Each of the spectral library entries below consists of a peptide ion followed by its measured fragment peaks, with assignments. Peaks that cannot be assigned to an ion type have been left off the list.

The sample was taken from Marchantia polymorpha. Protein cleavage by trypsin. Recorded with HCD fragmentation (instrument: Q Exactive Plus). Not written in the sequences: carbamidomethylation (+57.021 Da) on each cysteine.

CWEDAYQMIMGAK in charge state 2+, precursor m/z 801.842
102.055 , 0.046 <Imm-E>
104.053 , 0.043 <Imm-M>
129.102 , 0.128 <y(1)-18>
130.086 , 0.065 <y(1)-17>
133.043 , 0.130 <a(1)>
136.075 , 0.096 <Imm-Y>
147.112 , 0.115 <y(1)>
159.091 , 0.118 <Imm-W>
275.171 , 0.177 <y(3)>
319.121 , 1.000 <a(2)>
329.106 , 0.046 <b(2)-18>
347.117 , 0.356 <b(2)>
406.211 , 0.266 <y(4)>
476.157 , 0.128 <b(3)>
519.295 , 0.122 <y(5)>
591.183 , 0.061 <b(4)>
650.335 , 0.137 <y(6)>
761.365 , 0.059 <y(7)-17>
778.394 , 0.140 <y(7)>
792.833 , 0.079 <precursor-18^2>
941.456 , 0.252 <y(8)>
1012.494 , 0.187 <y(9)>
1127.520 , 0.348 <y(10)>
1256.562 , 0.460 <y(11)>
Reliability: 99%

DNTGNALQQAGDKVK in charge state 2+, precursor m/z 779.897
129.102 , 0.527 <y(1)-18>
130.086 , 0.271 <y(1)-17>
147.113 , 0.699 <y(1)>
230.076 , 0.676 <b(2)>
246.180 , 0.200 <y(2)>
273.119 , 0.220 <internal NTG>
374.274 , 0.218 <y(3)>
485.158 , 0.231 <b(5)-17>
529.305 , 0.225 <y(10)^2>
546.321 , 0.482 <y(5)>
556.200 , 0.329 <b(6)-17>
573.226 , 0.438 <b(6)>
614.829 , 0.393 <y(12)^2>
617.361 , 0.499 <y(6)>
656.846 , 0.249 <y(13)-17^2>
665.360 , 1.000 <y(13)^2>
698.319 , 0.189 <b(14)-17^2>
722.374 , 0.284 <y(14)^2>
728.387 , 0.325 <y(7)-17>
745.415 , 0.522 <y(7)>
770.875 , 0.555 <precursor-18^2>
771.379 , 0.887 <precursor-17^2>
856.443 , 0.420 <y(8)-17>
873.479 , 0.659 <y(8)>
986.559 , 0.989 <y(9)>
1057.596 , 0.400 <y(10)>
1171.627 , 0.335 <y(11)>
1228.652 , 0.517 <y(12)>
1412.664 , 0.263 <b(14)>
Reliability: 99%